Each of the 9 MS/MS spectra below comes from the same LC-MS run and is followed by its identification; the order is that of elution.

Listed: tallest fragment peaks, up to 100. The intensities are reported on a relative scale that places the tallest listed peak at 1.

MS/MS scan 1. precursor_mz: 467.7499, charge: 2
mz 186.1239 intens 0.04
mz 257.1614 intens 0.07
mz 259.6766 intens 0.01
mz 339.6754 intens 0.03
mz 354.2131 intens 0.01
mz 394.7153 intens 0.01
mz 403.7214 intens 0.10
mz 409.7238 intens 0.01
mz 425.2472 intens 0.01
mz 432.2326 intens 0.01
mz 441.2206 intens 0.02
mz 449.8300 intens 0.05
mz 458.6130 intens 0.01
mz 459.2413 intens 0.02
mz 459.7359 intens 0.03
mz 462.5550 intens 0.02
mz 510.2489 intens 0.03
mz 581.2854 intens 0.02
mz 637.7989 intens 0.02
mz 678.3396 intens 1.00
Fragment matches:
- y4, 510.2489
- y5 +A, 581.2854
- y6 +P, 678.3396
- y6²⁺, 339.6754
- y7²⁺ +K, 403.7214
- y8²⁺ +G, 432.2326
- b3 +AGK, 257.1614
- b4 +P, 354.2131
- b5 +A, 425.2472
- prec-NH3²⁺, 459.2413
- internal GK, 186.1239
Assignment: AGKPAFMGR, probability 0.99

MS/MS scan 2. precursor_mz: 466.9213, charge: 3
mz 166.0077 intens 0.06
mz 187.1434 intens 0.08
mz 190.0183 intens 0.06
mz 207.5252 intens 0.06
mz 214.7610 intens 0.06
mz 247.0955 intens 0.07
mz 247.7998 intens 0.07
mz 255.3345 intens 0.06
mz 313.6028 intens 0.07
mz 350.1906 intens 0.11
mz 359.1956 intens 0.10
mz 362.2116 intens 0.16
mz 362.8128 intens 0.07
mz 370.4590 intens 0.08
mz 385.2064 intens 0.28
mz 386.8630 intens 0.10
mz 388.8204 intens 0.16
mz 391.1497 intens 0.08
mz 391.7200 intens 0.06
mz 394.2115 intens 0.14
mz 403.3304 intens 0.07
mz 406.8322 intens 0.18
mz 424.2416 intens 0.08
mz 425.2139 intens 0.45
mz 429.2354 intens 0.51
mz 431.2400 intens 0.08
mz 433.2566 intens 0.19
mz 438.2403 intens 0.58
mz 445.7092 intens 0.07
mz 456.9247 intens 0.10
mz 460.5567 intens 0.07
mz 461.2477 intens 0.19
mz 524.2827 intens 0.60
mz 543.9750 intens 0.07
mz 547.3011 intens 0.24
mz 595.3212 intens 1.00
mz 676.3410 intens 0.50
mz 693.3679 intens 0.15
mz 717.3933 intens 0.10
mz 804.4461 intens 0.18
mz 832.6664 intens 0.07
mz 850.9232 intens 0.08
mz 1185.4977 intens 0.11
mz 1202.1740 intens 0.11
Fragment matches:
- y3 +SYR, 425.2139
- y4 +V, 524.2827
- y5 +A, 595.3212
- y6²⁺ +K, 362.2116
- b3 +RYL, 433.2566
- b4 +N, 547.3011
- b5 +E, 676.3410
- b6 +K, 804.4461
- b7²⁺ +A, 438.2403
- b6-NH3²⁺, 394.2115
- b7-H2O²⁺, 429.2354
- prec-NH3³⁺, 461.2477
Assignment: RYLNEKAVSYR, probability 0.99

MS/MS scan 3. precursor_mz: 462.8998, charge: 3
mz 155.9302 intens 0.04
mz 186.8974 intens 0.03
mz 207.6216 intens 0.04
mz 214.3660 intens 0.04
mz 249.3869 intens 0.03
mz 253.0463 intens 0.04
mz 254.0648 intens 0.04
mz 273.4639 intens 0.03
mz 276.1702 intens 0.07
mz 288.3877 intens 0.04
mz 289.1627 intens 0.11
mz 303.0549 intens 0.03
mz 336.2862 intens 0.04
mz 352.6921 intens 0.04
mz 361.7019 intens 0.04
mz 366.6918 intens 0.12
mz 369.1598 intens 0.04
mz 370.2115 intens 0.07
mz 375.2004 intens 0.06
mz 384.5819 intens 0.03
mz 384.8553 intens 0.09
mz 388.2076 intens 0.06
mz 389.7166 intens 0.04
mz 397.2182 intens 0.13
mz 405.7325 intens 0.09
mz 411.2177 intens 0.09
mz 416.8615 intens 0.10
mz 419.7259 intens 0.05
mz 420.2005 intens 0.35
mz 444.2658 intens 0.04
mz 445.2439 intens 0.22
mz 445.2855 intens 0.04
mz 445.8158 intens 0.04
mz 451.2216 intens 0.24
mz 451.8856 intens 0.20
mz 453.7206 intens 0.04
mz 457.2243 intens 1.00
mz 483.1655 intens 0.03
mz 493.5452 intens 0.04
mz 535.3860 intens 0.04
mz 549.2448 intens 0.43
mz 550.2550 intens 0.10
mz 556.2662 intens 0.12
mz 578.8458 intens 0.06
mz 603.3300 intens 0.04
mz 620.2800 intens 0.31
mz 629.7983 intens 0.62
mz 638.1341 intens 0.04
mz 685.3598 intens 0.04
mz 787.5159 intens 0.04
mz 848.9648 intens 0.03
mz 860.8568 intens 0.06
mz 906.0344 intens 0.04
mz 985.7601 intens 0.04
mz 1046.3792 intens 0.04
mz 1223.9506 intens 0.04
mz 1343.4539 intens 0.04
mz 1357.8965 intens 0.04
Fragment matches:
- y2 +NR, 289.1627
- y3 +M, 420.2005
- y4 +E, 549.2448
- y5 +A, 620.2800
- y9²⁺, 556.2662
- y10²⁺ +F, 629.7983
- b2 +KF, 276.1702
- b7²⁺, 419.7259
- b6-H2O²⁺, 375.2004
- b7-NH3²⁺, 411.2177
- prec-NH3³⁺, 457.2243
Assignment: KFKESFAEMNR, probability 0.99

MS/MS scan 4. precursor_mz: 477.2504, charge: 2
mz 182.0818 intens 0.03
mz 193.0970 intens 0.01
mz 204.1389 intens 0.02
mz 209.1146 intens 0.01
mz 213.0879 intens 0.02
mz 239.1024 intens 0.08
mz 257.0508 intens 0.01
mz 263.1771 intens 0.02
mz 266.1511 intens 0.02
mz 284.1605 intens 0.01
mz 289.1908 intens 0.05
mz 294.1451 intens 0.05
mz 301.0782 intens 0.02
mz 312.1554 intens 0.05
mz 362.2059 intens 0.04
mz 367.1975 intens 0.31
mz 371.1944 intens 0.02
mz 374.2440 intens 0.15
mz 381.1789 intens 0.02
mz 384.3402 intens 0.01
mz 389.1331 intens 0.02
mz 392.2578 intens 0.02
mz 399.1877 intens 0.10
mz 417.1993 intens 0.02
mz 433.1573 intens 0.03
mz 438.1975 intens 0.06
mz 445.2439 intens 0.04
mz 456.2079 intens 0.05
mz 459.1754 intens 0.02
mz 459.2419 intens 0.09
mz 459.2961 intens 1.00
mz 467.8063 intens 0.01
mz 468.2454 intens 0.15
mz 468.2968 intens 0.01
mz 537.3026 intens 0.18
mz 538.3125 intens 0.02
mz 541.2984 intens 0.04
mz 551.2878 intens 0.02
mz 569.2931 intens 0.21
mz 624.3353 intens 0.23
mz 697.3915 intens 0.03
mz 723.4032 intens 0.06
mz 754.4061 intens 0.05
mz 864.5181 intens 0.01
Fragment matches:
- y1 +Y, 182.0818
- y2 +G, 239.1024
- y3 +K, 367.1975
- y5 +GL, 537.3026
- y6 +S, 624.3353
- y7 +V, 723.4032
- y7²⁺, 362.2059
- b4, 417.1993
- b2-H2O, 213.0879
- b3-H2O, 312.1554
- b4-H2O, 399.1877
- b5-H2O, 456.2079
- b6-H2O, 569.2931
- b7-H2O, 697.3915
- b8-H2O, 754.4061
- prec-H2O²⁺, 468.2454
Assignment: ETVSGLKGY, probability 0.99

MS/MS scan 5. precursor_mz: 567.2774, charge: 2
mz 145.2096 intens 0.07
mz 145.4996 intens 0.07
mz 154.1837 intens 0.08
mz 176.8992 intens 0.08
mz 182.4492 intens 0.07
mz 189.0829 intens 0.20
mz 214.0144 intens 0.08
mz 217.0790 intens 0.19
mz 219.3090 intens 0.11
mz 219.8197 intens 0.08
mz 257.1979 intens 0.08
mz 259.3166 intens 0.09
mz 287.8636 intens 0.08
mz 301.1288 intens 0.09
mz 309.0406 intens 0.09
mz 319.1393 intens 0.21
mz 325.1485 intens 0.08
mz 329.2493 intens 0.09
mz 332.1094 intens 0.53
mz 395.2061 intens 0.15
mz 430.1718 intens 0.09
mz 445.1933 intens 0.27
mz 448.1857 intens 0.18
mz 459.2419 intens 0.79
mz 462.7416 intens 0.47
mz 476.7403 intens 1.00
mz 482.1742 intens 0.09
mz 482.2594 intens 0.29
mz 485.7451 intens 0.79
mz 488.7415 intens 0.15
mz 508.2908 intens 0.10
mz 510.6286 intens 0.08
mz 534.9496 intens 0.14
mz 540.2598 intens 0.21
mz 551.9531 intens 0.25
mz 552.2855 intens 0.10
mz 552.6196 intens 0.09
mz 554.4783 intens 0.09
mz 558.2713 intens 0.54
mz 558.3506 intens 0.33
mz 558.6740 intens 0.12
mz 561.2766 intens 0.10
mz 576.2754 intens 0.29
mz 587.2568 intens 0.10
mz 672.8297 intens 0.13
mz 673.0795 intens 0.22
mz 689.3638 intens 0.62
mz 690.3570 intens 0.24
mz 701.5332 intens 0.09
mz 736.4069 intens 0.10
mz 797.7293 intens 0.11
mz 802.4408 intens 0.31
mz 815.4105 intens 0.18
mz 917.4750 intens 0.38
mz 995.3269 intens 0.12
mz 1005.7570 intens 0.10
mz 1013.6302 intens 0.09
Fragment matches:
- y2 +HY, 319.1393
- y3 +E, 448.1857
- y4 +K, 576.2754
- y5 +L, 689.3638
- y6 +L, 802.4408
- y7 +D, 917.4750
- y7²⁺, 459.2419
- b2 +SE, 217.0790
- b3 +D, 332.1094
- b4 +L, 445.1933
- b5 +L, 558.2713
- b7 +KE, 815.4105
- b8²⁺ +H, 476.7403
- y2-H2O, 301.1288
- y3-H2O, 430.1718
- b5-H2O, 540.2598
- internal KEH, 395.2061
- internal LKEH, 508.2908
Assignment: SEDLLKEHY, probability 0.99

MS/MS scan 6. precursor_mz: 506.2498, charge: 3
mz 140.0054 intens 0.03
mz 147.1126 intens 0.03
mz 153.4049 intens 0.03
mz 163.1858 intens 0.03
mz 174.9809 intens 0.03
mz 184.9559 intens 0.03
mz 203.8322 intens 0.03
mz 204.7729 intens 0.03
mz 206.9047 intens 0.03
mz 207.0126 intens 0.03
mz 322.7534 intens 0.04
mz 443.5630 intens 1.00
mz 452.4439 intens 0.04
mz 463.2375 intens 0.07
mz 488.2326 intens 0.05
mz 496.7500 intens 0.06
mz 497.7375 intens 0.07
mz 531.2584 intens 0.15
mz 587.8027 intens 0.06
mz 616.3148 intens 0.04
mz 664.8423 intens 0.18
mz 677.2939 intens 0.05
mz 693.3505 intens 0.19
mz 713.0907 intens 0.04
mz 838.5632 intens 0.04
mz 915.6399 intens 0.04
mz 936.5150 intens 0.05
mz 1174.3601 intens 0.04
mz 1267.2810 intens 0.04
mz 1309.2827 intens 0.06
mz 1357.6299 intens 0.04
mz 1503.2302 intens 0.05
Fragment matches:
- y7, 677.2939
- y10²⁺ +DRL, 531.2584
- y11²⁺ +I, 587.8027
- y12²⁺ +G, 616.3148
- y13²⁺ +P, 664.8423
- y13³⁺, 443.5630
- y14²⁺ +G, 693.3505
Assignment: MGPGIDRLGGAGMER, probability 0.90

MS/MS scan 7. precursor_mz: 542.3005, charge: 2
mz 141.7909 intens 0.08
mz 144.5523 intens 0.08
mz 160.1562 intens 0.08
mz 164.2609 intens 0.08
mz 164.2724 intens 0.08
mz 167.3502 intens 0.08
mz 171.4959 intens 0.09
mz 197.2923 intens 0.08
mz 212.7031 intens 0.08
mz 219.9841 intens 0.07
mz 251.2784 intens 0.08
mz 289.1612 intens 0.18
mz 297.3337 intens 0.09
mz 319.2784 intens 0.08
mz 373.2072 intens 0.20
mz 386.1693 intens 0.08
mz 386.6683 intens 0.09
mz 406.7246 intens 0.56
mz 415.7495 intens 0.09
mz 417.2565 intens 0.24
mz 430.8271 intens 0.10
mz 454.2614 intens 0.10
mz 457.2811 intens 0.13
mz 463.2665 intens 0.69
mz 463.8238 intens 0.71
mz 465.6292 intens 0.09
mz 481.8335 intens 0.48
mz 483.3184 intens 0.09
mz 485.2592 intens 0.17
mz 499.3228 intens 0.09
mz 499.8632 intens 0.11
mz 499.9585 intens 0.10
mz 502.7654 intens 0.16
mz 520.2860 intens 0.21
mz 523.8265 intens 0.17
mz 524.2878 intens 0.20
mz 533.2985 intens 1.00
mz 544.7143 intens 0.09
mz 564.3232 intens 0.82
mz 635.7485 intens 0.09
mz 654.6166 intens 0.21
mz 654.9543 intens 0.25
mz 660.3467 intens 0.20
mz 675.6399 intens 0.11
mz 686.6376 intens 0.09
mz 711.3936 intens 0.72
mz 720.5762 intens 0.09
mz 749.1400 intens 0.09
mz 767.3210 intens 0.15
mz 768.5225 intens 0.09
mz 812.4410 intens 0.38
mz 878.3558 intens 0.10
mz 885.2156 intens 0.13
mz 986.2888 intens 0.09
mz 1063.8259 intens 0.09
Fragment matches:
- y2 +NR, 289.1612
- y3 +K, 417.2565
- y4 +F, 564.3232
- y5 +F, 711.3936
- y6 +T, 812.4410
- y6²⁺, 406.7246
- y7²⁺ +L, 463.2665
- b4, 373.2072
- y7-H2O²⁺, 454.2614
- prec-H2O²⁺, 533.2985
- internal TFFK, 524.2878
Assignment: GTLTFFKNR, probability 0.99

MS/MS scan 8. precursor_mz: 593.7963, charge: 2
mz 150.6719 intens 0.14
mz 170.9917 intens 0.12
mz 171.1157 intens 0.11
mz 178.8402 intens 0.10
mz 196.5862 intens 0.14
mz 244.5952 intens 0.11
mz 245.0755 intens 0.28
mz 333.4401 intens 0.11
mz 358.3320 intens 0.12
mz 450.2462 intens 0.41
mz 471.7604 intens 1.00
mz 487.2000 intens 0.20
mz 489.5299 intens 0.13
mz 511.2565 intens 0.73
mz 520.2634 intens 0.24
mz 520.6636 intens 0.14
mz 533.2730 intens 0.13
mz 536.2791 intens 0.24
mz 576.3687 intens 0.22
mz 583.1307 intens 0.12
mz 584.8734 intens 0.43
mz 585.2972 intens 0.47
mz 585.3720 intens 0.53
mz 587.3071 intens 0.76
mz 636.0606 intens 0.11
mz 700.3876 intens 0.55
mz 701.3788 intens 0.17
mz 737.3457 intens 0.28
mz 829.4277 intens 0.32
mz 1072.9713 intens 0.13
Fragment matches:
- y3 +QRF, 450.2462
- y4 +H, 587.3071
- y5 +L, 700.3876
- y6 +E, 829.4277
- y7²⁺ +L, 471.7604
- y8²⁺ +E, 536.2791
- b2 +DE, 245.0755
- b4 +LE, 487.2000
- b6 +LH, 737.3457
- b8²⁺ +QR, 511.2565
Assignment: DELELHQRF, probability 0.99

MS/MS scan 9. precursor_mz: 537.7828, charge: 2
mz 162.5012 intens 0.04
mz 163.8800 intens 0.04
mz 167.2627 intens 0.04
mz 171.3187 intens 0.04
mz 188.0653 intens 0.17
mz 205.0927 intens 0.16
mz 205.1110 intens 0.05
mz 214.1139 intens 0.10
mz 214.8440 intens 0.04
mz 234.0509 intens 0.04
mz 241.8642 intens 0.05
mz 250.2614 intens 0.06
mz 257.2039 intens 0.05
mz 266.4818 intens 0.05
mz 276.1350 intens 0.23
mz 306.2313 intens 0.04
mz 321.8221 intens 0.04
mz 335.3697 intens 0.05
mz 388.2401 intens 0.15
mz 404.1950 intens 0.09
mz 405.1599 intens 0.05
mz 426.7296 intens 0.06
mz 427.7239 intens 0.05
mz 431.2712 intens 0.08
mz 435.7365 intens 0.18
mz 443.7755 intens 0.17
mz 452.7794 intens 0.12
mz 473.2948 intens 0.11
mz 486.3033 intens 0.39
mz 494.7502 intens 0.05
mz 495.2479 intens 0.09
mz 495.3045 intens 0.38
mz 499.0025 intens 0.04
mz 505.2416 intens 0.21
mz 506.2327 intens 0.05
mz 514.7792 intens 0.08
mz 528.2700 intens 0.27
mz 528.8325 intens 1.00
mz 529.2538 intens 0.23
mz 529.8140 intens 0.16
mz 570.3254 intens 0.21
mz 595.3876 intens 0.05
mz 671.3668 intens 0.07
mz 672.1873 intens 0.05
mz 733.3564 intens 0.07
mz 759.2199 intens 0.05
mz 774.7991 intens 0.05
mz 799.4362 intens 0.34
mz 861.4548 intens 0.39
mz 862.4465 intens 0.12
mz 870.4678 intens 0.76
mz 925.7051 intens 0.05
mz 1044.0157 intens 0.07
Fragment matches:
- y2 +AW, 276.1350
- y3 +Q, 404.1950
- y4 +T, 505.2416
- y6 +DL, 733.3564
- y7 +K, 861.4548
- b5, 570.3254
- b6 +T, 671.3668
- b7 +Q, 799.4362
- b8 +A, 870.4678
- b8²⁺, 435.7365
- b8-H2O²⁺, 426.7296
Assignment: NVKDLTQAW, probability 0.99

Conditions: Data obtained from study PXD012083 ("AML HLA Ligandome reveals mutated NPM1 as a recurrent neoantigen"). In terms of species, the sample is from Homo sapiens. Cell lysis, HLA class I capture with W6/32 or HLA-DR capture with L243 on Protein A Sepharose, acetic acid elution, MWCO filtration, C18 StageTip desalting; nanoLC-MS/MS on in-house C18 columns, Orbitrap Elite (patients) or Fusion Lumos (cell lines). Recorded for this sample: material: peripheral blood mononuclear cells; clinical group: acute myeloid leukemia; extract: HLA-bound peptides (immunoprecipitation). These are peptides measured without any protease digest. Fragmentation by CID.